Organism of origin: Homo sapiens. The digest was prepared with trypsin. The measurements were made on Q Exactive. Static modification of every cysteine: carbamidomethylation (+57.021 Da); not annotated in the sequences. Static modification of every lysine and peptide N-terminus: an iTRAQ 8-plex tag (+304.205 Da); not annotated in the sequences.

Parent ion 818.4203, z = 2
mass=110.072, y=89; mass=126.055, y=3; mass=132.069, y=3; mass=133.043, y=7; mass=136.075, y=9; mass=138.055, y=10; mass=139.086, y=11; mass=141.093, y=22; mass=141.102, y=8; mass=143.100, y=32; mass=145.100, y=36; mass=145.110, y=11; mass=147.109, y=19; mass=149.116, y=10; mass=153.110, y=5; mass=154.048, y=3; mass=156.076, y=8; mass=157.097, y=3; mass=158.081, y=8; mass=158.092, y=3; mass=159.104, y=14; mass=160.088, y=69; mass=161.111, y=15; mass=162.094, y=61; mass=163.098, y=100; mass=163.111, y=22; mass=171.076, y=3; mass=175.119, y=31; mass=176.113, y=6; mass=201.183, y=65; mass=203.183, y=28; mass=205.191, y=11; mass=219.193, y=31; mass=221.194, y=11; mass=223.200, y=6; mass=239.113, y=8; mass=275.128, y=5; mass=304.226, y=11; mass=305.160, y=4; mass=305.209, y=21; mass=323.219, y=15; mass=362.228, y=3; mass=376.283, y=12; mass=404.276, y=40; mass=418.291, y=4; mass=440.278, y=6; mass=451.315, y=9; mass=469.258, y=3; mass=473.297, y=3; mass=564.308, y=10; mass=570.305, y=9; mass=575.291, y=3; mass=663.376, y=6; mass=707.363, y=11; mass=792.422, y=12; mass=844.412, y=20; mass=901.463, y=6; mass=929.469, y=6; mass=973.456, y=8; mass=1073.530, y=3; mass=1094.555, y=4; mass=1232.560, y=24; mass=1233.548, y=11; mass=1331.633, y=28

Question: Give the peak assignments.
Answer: imm(H) at 110.072, imm(C(cam)) at 133.043, y1-NH3 at 158.092, y1 at 175.119, y2-NH3 at 305.160, cleaved tag at 305.209, a1 at 376.283, b1 at 404.276, y3 at 469.258, b2 at 564.308, y4 at 570.305, b7-H2O++ at 575.291, b3 at 663.376, y5 at 707.363, b4 at 792.422, y6 at 844.412, b5 at 929.469, y7 at 973.456, y9 at 1232.560

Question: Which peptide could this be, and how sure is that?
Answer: VCVEHHTFFR
Chance of being right: 99%

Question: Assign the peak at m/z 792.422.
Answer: Ion b4 is the peak at m/z 792.422: the first 4 residues (VCVE), charge 1+.

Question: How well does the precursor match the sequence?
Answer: Since the calculated m/z is 818.4220, the error works out to -2.1 ppm.

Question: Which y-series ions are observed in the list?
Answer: y1, y3, y4, y5, y6, y7 and y9.